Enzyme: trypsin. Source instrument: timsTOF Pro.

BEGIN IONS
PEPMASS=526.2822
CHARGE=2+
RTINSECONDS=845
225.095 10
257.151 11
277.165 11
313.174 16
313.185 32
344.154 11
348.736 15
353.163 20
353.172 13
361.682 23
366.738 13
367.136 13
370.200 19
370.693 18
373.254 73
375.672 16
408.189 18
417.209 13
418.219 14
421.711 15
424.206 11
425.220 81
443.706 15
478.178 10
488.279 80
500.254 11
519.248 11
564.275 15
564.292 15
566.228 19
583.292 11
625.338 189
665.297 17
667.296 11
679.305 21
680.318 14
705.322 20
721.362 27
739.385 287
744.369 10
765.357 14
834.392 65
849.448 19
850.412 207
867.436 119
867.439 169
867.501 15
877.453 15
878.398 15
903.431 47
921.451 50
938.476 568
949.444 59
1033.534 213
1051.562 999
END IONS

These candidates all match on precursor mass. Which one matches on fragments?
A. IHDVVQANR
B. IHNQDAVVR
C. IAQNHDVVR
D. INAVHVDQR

Answer C: IAQNHDVVR. Matching the b and y ions to the spectrum gives 2 for A, 4 for B, 12 for C and 2 for D.

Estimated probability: 99%
Assignments: 313.174 is y5^2, 313.185 is b3, 361.682 is y6-17^2, 367.136 is internal-NHD, 370.200 is y6^2, 373.254 is y3, 425.220 is y7-18^2, 488.279 is y4, 564.292 is b5, 625.338 is y5, 679.305 is b6, 721.362 is y6-18, 739.385 is y6, 849.448 is a8, 850.412 is y7-17, 867.439 is y7, 877.453 is b8, 921.451 is y8-17, 938.476 is y8, 1051.562 is precursor